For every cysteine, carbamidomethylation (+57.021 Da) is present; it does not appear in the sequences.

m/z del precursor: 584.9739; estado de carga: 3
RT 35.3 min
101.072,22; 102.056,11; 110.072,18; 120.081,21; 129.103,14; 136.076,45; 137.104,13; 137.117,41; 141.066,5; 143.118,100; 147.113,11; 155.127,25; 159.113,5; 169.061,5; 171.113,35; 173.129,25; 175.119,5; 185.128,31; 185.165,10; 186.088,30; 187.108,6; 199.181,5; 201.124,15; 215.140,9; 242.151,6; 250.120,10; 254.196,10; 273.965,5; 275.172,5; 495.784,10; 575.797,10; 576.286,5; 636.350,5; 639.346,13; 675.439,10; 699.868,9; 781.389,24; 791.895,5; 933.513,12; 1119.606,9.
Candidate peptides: {"AVANYDSVEEGEK(+8)VVK(+8)": "strong"}
Calculated monoisotopic mass: 1751.8912 Da
Precursor mass error: +4.9 ppm
Share of listed intensity explained: 46%
Bonds covered: 6 of 15
Measured neutral mass: 1751.900 Da
Peak labels:
155.127 → y1
254.196 → y2
675.439 → y6
933.513 → y8
791.895 → y14(2+)
171.113 → b2
242.151 → b3
137.117 → y1-H2O
143.118 → a2
102.056 → immonium E
136.076 → immonium Y

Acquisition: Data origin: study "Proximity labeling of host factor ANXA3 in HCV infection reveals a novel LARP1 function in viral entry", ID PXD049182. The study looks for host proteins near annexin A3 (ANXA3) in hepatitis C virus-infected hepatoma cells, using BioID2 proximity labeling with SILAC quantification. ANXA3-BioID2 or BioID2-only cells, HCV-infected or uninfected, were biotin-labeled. Sample conditions: organism: Homo sapiens; hepatitis C virus; strain: Huh7.5; material: cell lysate streptavidin pull-down; extract: biotinylated proteins, streptavidin enrichment, in-gel trypsin digest. The proteins were cleaved with trypsin. Acquisition details: instrument Q Exactive, fragmentation HCD.